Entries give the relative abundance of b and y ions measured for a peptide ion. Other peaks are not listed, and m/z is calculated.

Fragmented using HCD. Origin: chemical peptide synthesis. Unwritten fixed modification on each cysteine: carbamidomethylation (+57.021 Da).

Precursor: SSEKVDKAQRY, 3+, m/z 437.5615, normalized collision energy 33
BEGIN PEAKS
• (175.071, 18) = b2
• (269.143, 5) = y4(2+)
• (333.190, 12) = y5(2+)
• (338.182, 9) = y2
• (390.704, 11) = y6(2+)
• (432.209, 4) = b4
• (440.238, 20) = y7(2+)
• (466.241, 45) = y3
• (504.285, 41) = y8(2+)
• (531.277, 10) = b5
• (537.278, 100) = y4
• (568.807, 23) = y9(2+)
• (612.323, 38) = y10(2+)
• (646.304, 8) = b6
• (665.373, 34) = y5
• (780.400, 46) = y6
• (879.468, 37) = y7
• (1007.563, 6) = y8
END PEAKS

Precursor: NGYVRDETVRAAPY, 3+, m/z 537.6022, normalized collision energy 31
BEGIN PEAKS
• (172.072, 17) = b2
• (182.081, 28) = y1
• (279.134, 81) = y2
• (295.656, 1) = b5(2+)
• (335.135, 13) = b3
• (350.171, 2) = y3
• (389.216, 1) = y7(2+)
• (434.203, 3) = b4
• (577.309, 8) = y5
• (589.302, 20) = y10(2+)
• (590.305, 2) = b5
• (595.799, 8) = b10(2+)
• (631.318, 10) = b11(2+)
• (638.836, 100) = y11(2+)
• (666.836, 88) = b12(2+)
• (676.378, 9) = y6
• (705.331, 1) = b6
• (715.363, 2) = b13(2+)
• (720.367, 57) = y12(2+)
• (748.878, 87) = y13(2+)
• (777.425, 7) = y7
• (834.374, 1) = b7
• (906.468, 2) = y8
• (1021.495, 2) = y9
END PEAKS

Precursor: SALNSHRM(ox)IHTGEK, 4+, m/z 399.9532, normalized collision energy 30
BEGIN PEAKS
• (147.113, 45) = y1
• (159.076, 74) = b2
• (286.145, 10) = y5(2+)
• (333.177, 29) = y3
• (404.536, 12) = y10(3+)
• (416.205, 14) = y7(2+)
• (434.225, 53) = y4
• (442.551, 44) = y11(3+)
• (480.246, 61) = y12(3+)
• (494.256, 8) = y8(2+)
• (503.925, 24) = y13(3+)
• (562.785, 14) = y9(2+)
• (571.283, 23) = y5
• (606.301, 50) = y10(2+)
• (632.814, 10) = b11(2+)
• (663.323, 100) = y11(2+)
• (719.865, 8) = y12(2+)
END PEAKS

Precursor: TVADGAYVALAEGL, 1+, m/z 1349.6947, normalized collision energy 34
BEGIN PEAKS
• (132.102, 9) = y1
• (189.123, 14) = y2
• (201.123, 44) = b2
• (272.160, 32) = b3
• (318.166, 6) = y3
• (387.187, 41) = b4
• (389.203, 17) = y4
• (444.209, 24) = b5
• (515.246, 100) = b6
• (573.324, 22) = y6
• (678.309, 94) = b7
• (777.378, 43) = b8
• (848.415, 33) = b9
• (961.499, 5) = b10
END PEAKS

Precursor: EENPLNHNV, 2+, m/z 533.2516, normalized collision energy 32
BEGIN PEAKS
• (118.086, 5) = y1
• (232.129, 8) = y2
• (259.092, 35) = b2
• (347.188, 56) = y6(2+)
• (369.188, 36) = y3
• (373.135, 6) = b3
• (404.209, 6) = y7(2+)
• (483.231, 42) = y4
• (596.315, 18) = y5
• (693.368, 100) = y6
• (807.411, 25) = y7
• (936.453, 1) = y8
• (948.417, 4) = b8
END PEAKS

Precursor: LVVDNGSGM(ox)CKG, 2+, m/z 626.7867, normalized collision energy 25
BEGIN PEAKS
• (204.134, 4) = y2
• (213.160, 68) = b2
• (312.228, 11) = b3
• (364.165, 6) = y3
• (413.663, 1) = y8(2+)
• (427.255, 6) = b4
• (471.176, 2) = y9(2+)
• (511.200, 2) = y4
• (520.710, 35) = y10(2+)
• (541.298, 5) = b5
• (568.222, 9) = y5
• (570.245, 8) = y11(2+)
• (589.271, 2) = b11(2+)
• (655.254, 8) = y6
• (712.275, 22) = y7
• (826.318, 23) = y8
• (941.345, 55) = y9
• (1040.414, 100) = y10
• (1049.439, 3) = b10
• (1139.482, 5) = y11
END PEAKS

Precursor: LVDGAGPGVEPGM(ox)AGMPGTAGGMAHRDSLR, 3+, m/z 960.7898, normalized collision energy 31
BEGIN PEAKS
• (175.119, 19) = y1
• (213.160, 15) = b2
• (375.235, 31) = y3
• (490.262, 9) = y4
• (636.317, 8) = y12(2+)
• (713.354, 21) = y14(2+)
• (778.875, 19) = y15(2+)
• (807.385, 14) = y16(2+)
• (842.904, 15) = y17(2+)
• (993.459, 100) = y20(2+)
• (1057.980, 33) = y21(2+)
• (1136.025, 12) = y23(2+)
• (1184.551, 26) = y24(2+)
• (1213.062, 17) = y25(2+)
• (1248.581, 8) = y26(2+)
• (1334.605, 12) = y28(2+)
END PEAKS

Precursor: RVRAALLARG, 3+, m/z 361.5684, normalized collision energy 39
BEGIN PEAKS
• (206.643, 35) = b3(2+)
• (208.634, 1) = y4(2+)
• (232.140, 12) = y2
• (242.161, 4) = b4(2+)
• (256.177, 22) = b2
• (277.680, 19) = b5(2+)
• (303.178, 59) = y3
• (334.222, 38) = b6(2+)
• (390.764, 29) = b7(2+)
• (412.278, 10) = b3
• (414.264, 5) = y8(2+)
• (416.262, 100) = y4
• (426.282, 11) = b8(2+)
• (463.798, 17) = y9(2+)
• (483.315, 2) = b4
• (529.346, 38) = y5
• (554.352, 4) = b5
• (600.383, 15) = y6
• (667.436, 6) = b6
• (671.420, 15) = y7
• (780.520, 2) = b7
• (851.557, 1) = b8
END PEAKS

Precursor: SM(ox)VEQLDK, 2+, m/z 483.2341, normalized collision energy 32
BEGIN PEAKS
• (147.113, 17) = y1
• (235.075, 56) = b2
• (262.140, 23) = y2
• (334.143, 8) = b3
• (366.200, 1) = y6(2+)
• (375.224, 17) = y3
• (439.718, 5) = y7(2+)
• (463.186, 3) = b4
• (503.282, 16) = y4
• (591.244, 1) = b5
• (632.325, 39) = y5
• (704.328, 1) = b6
• (731.393, 100) = y6
• (878.429, 2) = y7
END PEAKS

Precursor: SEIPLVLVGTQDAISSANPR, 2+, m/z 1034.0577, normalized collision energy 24
BEGIN PEAKS
• (217.082, 18) = b2
• (272.172, 25) = y2
• (386.215, 15) = y3
• (540.303, 20) = b5
• (544.284, 12) = y5
• (631.316, 28) = y6
• (639.371, 43) = b6
• (744.400, 12) = y7
• (752.455, 25) = b7
• (851.524, 19) = b8
• (869.478, 95) = y17(2+)
• (930.464, 20) = y9
• (1159.570, 22) = y11
• (1216.592, 100) = y12
• (1315.660, 47) = y13
• (1428.744, 50) = y14
END PEAKS

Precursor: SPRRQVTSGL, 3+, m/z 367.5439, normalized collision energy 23
BEGIN PEAKS
• (132.102, 8) = y1
• (189.123, 3) = y2
• (276.155, 1) = y3
• (313.180, 1) = b5(2+)
• (362.714, 1) = b6(2+)
• (413.238, 2) = b7(2+)
• (456.754, 10) = b8(2+)
• (485.265, 100) = b9(2+)
END PEAKS